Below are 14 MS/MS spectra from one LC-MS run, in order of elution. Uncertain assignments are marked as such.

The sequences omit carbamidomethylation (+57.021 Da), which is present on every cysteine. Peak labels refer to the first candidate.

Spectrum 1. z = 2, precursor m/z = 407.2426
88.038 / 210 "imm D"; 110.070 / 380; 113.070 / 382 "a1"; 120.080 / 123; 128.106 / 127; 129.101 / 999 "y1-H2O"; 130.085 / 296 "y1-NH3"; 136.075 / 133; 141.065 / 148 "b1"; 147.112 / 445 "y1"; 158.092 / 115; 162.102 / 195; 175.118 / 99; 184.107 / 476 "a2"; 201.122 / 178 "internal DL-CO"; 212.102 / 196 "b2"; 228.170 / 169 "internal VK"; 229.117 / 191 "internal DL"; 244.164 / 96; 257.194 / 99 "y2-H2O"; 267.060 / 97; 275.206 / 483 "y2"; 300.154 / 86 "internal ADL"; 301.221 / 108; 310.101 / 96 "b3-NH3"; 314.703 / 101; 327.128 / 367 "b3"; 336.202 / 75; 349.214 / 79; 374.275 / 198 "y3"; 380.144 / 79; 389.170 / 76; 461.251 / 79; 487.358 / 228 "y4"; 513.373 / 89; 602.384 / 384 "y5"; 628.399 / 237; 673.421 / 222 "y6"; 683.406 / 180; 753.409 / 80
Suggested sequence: [Delta:H(2)C(2)]-NADLVKK [85%]
PTMs: an acetaldehyde adduct on the N-terminus
Bond coverage: 6 of 6
Protein's organism: Flavobacterium johnsoniae

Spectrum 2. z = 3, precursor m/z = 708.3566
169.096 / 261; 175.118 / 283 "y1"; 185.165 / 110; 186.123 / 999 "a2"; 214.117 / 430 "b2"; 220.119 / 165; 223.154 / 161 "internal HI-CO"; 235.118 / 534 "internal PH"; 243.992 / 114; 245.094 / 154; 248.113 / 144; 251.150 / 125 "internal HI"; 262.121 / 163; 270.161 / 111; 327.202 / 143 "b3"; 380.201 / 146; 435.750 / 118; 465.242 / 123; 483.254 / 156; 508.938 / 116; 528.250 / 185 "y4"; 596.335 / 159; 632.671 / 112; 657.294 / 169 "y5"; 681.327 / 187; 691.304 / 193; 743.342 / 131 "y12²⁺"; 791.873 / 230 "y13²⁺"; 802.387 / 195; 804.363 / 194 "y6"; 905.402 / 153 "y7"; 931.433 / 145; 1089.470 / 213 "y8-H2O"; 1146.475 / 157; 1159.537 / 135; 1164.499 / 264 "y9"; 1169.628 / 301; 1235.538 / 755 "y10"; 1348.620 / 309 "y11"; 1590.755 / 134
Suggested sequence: NVLLTPHIAGW[Oxidation]TFESHER [75%]

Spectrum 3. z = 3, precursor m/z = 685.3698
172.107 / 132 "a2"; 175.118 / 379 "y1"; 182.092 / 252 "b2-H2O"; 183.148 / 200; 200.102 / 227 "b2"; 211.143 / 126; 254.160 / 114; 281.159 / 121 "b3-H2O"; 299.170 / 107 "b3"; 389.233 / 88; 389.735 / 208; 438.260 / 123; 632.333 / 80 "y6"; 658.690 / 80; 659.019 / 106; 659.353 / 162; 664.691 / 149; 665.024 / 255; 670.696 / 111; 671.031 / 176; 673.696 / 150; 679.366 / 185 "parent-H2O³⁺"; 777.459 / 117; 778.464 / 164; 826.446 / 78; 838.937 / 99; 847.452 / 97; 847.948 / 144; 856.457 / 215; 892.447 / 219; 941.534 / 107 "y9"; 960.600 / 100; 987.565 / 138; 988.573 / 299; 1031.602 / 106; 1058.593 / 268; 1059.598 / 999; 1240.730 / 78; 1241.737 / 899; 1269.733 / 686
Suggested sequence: QAVPLIRPEAPIVGTGLER + a potassium ion in place of a proton (+37.956 Da) (site open) [40%]

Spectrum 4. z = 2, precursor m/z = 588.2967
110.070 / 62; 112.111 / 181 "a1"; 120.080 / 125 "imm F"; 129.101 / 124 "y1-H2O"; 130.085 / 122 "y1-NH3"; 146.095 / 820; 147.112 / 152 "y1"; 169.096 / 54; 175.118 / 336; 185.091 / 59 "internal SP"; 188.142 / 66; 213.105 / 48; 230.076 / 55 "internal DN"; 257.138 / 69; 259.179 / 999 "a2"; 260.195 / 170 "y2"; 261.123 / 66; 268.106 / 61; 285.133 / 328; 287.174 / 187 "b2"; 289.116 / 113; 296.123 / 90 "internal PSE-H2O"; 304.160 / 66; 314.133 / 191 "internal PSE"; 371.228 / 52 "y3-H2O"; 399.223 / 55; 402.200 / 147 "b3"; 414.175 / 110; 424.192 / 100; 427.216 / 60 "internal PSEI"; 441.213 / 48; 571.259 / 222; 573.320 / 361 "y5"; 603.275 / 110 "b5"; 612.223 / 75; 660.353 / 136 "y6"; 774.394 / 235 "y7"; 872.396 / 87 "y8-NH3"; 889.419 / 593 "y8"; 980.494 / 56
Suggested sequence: [Delta:H(2)C(2)]-IFDNSPSEIK [80%]

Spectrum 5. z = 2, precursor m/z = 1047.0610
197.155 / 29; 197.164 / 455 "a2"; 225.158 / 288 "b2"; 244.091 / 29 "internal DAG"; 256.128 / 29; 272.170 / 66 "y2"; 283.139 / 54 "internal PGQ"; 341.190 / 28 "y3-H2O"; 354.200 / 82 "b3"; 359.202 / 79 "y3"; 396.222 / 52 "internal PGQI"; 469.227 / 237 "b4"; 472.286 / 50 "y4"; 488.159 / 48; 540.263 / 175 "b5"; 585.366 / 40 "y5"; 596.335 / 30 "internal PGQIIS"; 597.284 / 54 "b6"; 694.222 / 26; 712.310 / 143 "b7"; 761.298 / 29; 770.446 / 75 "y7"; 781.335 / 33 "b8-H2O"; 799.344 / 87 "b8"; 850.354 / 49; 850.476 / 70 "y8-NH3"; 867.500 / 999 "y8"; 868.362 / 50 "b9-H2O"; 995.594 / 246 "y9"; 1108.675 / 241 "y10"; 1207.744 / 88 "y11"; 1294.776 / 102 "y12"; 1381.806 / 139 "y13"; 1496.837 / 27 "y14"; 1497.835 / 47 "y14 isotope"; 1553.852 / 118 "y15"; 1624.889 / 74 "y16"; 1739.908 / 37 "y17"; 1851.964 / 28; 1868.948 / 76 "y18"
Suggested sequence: [Delta:H(2)C(2)]-VVEDAGDSSVLKPGQIISPR [90%]
PTMs: an acetaldehyde adduct on the N-terminus
Bond coverage: 16 of 19
Protein's organism: Flavobacterium johnsoniae

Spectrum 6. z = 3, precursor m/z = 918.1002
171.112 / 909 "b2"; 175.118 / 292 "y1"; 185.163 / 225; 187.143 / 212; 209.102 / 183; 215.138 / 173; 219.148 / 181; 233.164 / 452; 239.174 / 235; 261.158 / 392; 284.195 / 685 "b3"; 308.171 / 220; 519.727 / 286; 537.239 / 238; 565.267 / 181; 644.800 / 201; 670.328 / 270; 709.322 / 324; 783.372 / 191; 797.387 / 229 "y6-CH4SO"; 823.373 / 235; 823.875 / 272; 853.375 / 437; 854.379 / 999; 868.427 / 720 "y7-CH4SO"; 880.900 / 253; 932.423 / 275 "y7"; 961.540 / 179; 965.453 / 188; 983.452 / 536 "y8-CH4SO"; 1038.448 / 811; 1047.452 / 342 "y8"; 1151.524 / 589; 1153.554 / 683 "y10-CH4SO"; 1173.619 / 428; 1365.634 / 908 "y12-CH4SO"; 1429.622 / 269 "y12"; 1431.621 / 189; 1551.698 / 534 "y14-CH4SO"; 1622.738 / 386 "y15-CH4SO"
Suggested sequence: AVLFVNN[Deamidated]GIHAGEPDGIDATM[Oxidation]QFYR [65%]; else AVLFVN[Deamidated]NGIHAGEPDGIDATM[Oxidation]QFYR [15%]

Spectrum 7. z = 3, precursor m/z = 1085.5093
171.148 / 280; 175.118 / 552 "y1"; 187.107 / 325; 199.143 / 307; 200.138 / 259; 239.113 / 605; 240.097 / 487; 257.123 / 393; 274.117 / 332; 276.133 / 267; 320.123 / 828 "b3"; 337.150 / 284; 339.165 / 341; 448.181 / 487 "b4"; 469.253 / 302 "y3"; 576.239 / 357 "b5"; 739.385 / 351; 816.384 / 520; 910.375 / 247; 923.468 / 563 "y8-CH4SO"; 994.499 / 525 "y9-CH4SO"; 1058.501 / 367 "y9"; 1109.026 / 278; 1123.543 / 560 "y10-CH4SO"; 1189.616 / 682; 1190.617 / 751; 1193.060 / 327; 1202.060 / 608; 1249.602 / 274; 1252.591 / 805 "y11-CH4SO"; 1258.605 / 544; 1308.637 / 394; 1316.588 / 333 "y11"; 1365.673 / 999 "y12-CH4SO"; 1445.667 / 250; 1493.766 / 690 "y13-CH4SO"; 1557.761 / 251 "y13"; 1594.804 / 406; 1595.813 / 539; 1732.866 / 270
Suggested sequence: DGFQQVIWTD[Dehydrated]DATHTKLEEAGTM[Oxidation]NVFFR [10%]; else DGFQQVIWTDD[Dehydrated]ATHTKLEEAGTM[Oxidation]NVFFR [10%]; else DGFQQVIWT[Dehydrated]DDATHTKLEEAGTM[Oxidation]NVFFR [5%]; else DGFQQVIWTDDAT[Dehydrated]HTKLEEAGTM[Oxidation]NVFFR [5%]

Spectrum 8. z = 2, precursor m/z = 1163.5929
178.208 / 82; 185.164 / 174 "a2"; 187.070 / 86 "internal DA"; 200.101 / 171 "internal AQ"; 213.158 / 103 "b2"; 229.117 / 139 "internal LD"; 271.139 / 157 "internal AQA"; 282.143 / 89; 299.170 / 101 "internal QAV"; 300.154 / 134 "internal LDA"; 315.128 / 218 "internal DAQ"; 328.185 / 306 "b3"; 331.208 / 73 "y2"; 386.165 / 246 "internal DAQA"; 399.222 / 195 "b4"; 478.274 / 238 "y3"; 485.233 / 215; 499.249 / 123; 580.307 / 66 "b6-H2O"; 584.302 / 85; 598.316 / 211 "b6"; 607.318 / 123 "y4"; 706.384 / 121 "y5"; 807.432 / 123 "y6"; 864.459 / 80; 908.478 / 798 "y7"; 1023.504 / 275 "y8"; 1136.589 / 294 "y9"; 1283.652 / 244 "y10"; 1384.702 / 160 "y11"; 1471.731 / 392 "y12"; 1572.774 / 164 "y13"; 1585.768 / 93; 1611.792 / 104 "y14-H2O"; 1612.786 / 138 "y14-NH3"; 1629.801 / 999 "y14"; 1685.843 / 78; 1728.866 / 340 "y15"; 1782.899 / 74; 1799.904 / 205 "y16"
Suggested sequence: VLDAQAVGTSTFLDTTVEFQR[Dimethyl] [90%]
PTMs: dimethylation on R21
Bond coverage: 18 of 20
Protein's organism: Flavobacterium johnsoniae

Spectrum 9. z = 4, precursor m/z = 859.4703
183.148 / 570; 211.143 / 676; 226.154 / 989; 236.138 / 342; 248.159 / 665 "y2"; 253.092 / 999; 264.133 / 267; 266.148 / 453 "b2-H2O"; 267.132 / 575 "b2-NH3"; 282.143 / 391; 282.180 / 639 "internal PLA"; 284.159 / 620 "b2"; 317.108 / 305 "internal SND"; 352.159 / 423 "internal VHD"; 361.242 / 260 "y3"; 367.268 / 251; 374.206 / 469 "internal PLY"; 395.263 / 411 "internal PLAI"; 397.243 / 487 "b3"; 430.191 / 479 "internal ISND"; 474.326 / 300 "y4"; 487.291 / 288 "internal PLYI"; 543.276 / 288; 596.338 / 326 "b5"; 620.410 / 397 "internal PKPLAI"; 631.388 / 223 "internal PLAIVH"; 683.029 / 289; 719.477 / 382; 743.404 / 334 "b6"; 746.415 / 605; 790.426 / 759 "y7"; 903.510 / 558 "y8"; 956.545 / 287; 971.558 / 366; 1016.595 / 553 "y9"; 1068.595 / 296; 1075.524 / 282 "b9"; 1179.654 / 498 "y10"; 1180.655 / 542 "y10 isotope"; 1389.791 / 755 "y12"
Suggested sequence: [Delta:H(2)C(2)]-EKIQAFM[Oxidation]ANPKPLAIVHDPLYIISNDLLTK [40%]

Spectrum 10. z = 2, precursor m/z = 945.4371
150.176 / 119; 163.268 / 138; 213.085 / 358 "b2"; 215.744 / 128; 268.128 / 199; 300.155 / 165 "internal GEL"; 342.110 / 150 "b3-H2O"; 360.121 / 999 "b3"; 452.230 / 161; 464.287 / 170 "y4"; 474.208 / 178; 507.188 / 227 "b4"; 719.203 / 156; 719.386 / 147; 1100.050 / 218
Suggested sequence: [Delta:H(2)C(2)]-EGM[Oxidation]FWTAGELFDLGFK [40%]

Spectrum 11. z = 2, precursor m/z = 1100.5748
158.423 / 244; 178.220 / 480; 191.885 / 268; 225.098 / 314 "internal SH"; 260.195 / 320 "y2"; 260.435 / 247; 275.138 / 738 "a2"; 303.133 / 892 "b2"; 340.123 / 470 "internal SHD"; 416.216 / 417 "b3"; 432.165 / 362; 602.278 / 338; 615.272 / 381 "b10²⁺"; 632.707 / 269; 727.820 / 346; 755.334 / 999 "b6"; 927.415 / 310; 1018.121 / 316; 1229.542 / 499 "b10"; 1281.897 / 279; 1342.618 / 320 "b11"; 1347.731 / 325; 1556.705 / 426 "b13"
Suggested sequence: [Delta:H(2)C(2)]-EFISHDPTFELVDLATVLK [40%]

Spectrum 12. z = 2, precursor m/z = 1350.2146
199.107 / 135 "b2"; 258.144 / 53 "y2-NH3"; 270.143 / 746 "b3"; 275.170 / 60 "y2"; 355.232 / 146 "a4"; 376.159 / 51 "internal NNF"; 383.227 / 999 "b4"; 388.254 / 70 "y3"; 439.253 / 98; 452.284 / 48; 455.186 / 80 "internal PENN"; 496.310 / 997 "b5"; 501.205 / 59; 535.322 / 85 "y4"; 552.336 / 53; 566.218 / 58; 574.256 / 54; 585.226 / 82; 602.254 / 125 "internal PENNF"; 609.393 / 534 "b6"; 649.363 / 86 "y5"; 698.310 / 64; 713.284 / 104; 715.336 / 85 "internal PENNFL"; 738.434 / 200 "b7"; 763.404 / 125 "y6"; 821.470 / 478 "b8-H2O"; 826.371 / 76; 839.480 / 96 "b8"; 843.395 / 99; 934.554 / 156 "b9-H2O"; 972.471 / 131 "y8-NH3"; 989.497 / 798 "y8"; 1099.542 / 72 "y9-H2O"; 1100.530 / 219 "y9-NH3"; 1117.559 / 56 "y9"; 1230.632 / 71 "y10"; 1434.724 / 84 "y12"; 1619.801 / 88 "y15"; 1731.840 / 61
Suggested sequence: [Delta:H(2)C(2)]-TAAILLETIQGGAGFIQPENNFLQK [90%]
PTMs: an acetaldehyde adduct on the N-terminus
Bond coverage: 17 of 24
Protein's organism: Flavobacterium johnsoniae

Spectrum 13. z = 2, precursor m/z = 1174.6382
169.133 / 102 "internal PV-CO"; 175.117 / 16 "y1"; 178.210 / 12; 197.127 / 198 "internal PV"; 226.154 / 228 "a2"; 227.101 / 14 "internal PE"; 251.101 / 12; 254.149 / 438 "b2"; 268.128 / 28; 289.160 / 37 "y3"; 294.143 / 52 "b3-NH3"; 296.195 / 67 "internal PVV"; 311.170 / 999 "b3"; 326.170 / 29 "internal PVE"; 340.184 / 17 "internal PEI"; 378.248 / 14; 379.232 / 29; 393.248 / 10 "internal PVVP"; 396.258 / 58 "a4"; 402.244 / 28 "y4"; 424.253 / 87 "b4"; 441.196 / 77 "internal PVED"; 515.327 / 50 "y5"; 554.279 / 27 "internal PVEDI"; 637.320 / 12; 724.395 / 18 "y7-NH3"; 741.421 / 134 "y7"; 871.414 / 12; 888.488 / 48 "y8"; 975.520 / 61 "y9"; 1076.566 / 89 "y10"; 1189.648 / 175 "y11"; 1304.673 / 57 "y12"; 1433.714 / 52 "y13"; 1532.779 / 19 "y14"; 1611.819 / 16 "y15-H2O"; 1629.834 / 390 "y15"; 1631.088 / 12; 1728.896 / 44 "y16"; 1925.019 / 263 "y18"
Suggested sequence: [Delta:H(2)C(2)]-NLGIPVVPVEDITSFPEILGGR [85%]
PTMs: an acetaldehyde adduct on the N-terminus
Bond coverage: 17 of 21
Protein's organism: Flavobacterium johnsoniae

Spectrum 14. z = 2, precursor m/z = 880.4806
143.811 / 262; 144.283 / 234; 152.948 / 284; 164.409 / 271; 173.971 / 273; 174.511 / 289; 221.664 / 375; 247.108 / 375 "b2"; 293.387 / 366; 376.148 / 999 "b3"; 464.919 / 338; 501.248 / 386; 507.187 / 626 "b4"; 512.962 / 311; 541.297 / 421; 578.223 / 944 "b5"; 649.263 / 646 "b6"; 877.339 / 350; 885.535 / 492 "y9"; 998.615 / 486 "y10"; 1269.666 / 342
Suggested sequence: [Formyl]-FAEMAALIEGVLAAVVK [40%]

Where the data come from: Sampled organism(s): Flavobacterium johnsoniae UW101. The sample: strain: UW101; material: soluble fraction; extract: SDS-PAGE gel bands, trypsin digest. Enzyme used for proteolysis: trypsin. Instrument | Orbitrap Fusion Lumos.